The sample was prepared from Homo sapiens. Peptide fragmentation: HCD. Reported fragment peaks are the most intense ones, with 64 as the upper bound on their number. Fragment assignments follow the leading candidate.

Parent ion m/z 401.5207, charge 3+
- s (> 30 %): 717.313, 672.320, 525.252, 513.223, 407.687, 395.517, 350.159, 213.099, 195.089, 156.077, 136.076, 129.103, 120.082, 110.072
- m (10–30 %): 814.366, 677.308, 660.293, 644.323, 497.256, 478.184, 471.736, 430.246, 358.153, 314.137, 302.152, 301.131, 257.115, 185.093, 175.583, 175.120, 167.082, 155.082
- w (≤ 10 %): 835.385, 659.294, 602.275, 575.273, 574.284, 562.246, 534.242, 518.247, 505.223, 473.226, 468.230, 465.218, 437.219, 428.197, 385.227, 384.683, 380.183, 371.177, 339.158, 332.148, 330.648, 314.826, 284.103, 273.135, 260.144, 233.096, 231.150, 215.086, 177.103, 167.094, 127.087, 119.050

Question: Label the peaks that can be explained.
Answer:
| m/z | ion |
|---|---|
| 156.077 | y1 +H |
| 213.099 | y2 +G |
| 350.159 | y3 +H |
| 175.583 | y3++ |
| 513.223 | y4 +Y |
| 257.115 | y4++ |
| 660.293 | y5 +F |
| 330.648 | y5++ |
| 717.313 | y6 +G |
| 814.366 | y7 +P |
| 407.687 | y7++ |
| 471.736 | y8++ +K |
| 314.826 | y8+++ |
| 195.089 | y2-H2O |
| 332.148 | y3-H2O |
| 371.177 | b3-H2O |
| 468.230 | b4-H2O |
| 525.252 | b5-H2O |
| 672.320 | b6-H2O |
| 835.385 | b7-H2O |
| 233.096 | a2 |
| 395.517 | precursor-H2O+++ |
| 127.087 | internal PG-CO |
| 155.082 | internal PG |
| 260.144 | internal MK |
| 273.135 | internal YH-CO |
| 301.131 | internal YH |
| 302.152 | internal PGF |
| 358.153 | internal YHG |
| 430.246 | internal KPGF |
| 465.218 | internal PGFY |
| 505.223 | internal GFYH |
| 602.275 | internal PGFYH |
| 659.294 | internal PGFYHG |
| 110.072 | Imm-H |
| 120.082 | Imm-F |
| 136.076 | Imm-Y |

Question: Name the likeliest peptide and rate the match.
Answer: EMKPGFYHGH (high)